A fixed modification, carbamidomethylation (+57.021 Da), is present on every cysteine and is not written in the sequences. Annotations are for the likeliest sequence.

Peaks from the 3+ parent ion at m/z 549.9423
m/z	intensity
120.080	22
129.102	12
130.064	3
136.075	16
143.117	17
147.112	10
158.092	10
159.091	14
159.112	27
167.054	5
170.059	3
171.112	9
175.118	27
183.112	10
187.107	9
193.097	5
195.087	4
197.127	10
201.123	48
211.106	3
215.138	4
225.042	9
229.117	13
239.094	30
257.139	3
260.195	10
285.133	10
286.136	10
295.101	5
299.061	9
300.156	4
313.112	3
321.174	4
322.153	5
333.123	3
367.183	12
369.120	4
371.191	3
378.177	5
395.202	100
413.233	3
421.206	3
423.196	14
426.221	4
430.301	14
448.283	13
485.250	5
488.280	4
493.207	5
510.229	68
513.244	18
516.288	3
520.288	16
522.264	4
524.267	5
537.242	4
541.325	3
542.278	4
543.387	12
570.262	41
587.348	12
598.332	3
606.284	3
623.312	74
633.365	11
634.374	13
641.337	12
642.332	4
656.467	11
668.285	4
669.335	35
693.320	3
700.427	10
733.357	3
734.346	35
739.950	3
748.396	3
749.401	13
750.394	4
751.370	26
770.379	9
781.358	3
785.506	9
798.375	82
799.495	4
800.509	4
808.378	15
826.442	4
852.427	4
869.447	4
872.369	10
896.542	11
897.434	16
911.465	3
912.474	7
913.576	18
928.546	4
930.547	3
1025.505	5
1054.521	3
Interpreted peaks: 175.118 is y1 +R | 395.202 is y3 +GY | 510.229 is y4 +D | 623.312 is y5 +L | 751.370 is y6 +Q | 229.117 is b2 +DL | 513.244 is b4 +FH | 570.262 is b5 +G | 669.335 is b6 +V | 798.375 is b7 +E | 1025.505 is b9 +VQ | 158.092 is y1-NH3 | 378.177 is y3-NH3 | 493.207 is y4-NH3 | 606.284 is y5-NH3 | 733.357 is y6-H2O | 734.346 is y6-NH3 | 367.183 is y6-H2O^2 | 211.106 is b2-H2O | 201.123 is a2 | 485.250 is a4 | 641.337 is a6 | 770.379 is a7 | 195.087 is internal HG | 257.139 is internal FH-CO | 285.133 is internal FH | 286.136 is internal GVE | 423.196 is internal HGVE | 120.080 is Imm-F | 136.075 is Imm-Y
Call: DLFHGVEVQLDGYR (99%)
Modified residues: none; Chemical formula: C74H110N20O23; Theoretical neutral mass: 1646.8053 Da; Precursor mass error: -0.1 ppm; Explained intensity: 57%; Bond coverage: 10 of 13; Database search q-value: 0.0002; Observed mass: 1646.805 Da; Stretches of unproven order: D1-L2, F3-H4, G12-Y13

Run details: Material from Mytilus edulis was analysed. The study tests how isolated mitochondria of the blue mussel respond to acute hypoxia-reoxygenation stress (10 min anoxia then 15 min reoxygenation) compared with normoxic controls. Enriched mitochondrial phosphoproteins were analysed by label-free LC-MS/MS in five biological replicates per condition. Sample conditions: material: digestive gland mitochondria; extract: phosphoprotein enrichment; treatment: hypoxia-reoxygenation (10 min anoxia, 15 min reoxygenation). The protease here was trypsin. The instrument in this experiment was Q Exactive.